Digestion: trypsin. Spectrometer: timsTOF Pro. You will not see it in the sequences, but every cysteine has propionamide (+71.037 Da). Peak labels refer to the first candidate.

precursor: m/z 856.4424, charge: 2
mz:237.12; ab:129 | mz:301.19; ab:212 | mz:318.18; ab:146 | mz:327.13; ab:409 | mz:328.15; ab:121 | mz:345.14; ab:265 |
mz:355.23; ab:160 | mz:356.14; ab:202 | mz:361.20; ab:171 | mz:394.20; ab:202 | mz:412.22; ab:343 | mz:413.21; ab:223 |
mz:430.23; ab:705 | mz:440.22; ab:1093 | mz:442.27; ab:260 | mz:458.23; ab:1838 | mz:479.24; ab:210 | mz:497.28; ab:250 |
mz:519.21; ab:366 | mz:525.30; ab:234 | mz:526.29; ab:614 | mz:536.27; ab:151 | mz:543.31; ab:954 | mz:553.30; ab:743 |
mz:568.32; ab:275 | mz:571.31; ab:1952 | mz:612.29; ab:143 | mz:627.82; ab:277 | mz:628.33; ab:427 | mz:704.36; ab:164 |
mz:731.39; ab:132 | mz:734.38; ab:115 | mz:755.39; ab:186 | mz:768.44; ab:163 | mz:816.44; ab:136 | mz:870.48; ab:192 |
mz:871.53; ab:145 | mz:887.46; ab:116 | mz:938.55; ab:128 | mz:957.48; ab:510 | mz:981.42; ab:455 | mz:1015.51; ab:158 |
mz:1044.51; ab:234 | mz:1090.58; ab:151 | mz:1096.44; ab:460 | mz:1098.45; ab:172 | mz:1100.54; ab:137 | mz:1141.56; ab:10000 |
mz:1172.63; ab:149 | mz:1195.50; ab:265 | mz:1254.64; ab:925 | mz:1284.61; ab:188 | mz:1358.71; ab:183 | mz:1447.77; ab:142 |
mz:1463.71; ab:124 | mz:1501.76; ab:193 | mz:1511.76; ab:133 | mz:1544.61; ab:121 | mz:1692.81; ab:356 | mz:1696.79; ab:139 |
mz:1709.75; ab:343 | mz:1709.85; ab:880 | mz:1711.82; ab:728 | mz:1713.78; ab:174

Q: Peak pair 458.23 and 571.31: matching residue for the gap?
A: The spacing comes out at 113.08. That corresponds to leucine or isoleucine (L/I), residue mass 113.08.

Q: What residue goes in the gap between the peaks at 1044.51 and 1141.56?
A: The separation is 97.05, consistent with proline (P) at residue mass 97.05.

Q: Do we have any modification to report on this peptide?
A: Negative.

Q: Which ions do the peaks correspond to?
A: 327.13 (b4-H2O+) | 345.14 (b4+) | 355.23 (int AGLI) | 361.20 (y2+) | 430.23 (a5+) | 440.22 (b5-H2O+) | 458.23 (b5+) | 479.24 (y7++) | 543.31 (a6+) | 553.30 (b6-H2O+) | 571.31 (b6+) | 627.82 (y10++) | 628.33 (y10++ 13C) | 704.36 (y12-NH3++) | 731.39 (y5+) | 755.39 (b8+) | 957.48 (y7+) | 1044.51 (y8+) | 1141.56 (y9+) | 1254.64 (y10+)

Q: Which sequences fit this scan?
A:
- ESAGLIPSPELQEWR, probability 0.99

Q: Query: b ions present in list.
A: b4, b5, b6 and b8.

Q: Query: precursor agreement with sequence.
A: Against the calculated m/z of 856.4361, the error is +7.3 ppm.

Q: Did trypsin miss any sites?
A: None present.